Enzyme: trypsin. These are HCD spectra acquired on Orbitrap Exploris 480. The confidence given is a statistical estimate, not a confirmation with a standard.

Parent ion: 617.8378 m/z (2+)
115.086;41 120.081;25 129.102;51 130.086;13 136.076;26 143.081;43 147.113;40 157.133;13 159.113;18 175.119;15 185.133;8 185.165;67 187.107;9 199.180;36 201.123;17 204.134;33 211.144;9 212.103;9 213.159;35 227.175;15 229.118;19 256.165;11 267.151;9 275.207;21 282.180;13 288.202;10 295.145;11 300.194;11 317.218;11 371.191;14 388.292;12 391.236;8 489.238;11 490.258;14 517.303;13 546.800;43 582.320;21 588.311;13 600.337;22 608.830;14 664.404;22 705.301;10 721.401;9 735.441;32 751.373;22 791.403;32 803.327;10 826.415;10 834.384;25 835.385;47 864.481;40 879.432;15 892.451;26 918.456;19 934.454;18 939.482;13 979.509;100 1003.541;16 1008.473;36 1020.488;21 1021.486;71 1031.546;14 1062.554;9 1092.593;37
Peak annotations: 115.086 a2 | 120.081 imm. F | 129.102 y1-H2O | 130.086 y1-NH3 | 143.081 b2 | 147.113 y1 | 256.165 b3 | 275.207 y2 | 371.191 b4 | 388.292 y3 | 490.258 y8++ | 546.800 y9++ | 582.320 y10++ | 608.830 parent-H2O++ | 664.404 y5 | 735.441 y6 | 864.481 y7 | 979.509 y8 | 1092.593 y9
First choice: AALDEAFEIKK
Match confidence: confident
Modified residues: none
Chemical formula: C56H91N13O18
Theoretical neutral mass: 1233.6605 Da
Intensity explained: 40%
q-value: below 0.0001
Protein: N-succinylornithine carbamoyltransferase (argF', A0A139KUE5)
Residues: 15-25
Organism: Bacteroides intestinalis
Neutral mass: 1233.661 Da
Order taken from the database: F7-E8
Likely interfering peptide: VLSVGDDTEIGK/2 at m/z 616.82, with 204.134 y2 | 213.159 b2 | 300.194 b3 | 317.218 y3 | 834.384 y8 | 1020.488 y10